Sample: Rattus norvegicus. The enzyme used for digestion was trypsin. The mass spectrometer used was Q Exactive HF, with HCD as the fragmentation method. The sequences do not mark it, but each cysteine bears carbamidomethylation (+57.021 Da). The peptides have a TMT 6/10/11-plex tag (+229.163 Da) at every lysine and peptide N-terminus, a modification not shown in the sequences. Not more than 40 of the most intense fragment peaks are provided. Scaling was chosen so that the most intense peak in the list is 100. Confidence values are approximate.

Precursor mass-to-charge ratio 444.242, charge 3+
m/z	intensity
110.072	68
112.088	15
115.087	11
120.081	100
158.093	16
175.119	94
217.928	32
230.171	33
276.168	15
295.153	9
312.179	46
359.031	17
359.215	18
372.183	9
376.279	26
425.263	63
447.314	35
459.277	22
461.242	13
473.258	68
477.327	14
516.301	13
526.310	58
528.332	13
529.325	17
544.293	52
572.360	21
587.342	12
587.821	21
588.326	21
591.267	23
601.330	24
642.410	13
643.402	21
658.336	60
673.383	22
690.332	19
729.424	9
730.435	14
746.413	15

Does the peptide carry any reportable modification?
No modifications to list.

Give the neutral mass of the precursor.
By the relation M = (m/z − 1.00728) × 3, M is 1329.704 Da.

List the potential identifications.
ENANFTIHR 99%

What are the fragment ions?
Imm-H = 110.072 | Imm-R-NH3 = 112.088 | Imm-F = 120.081 | y1-NH3 = 158.093 | y1 = 175.119 | tag ion = 230.171 | y2-NH3 = 295.153 | y2 = 312.179 | b1 = 359.215 | y3 = 425.263 | b2 = 473.258 | a3 = 516.301 | y4 = 526.310 | b3 = 544.293 | b4 = 658.336 | y5 = 673.383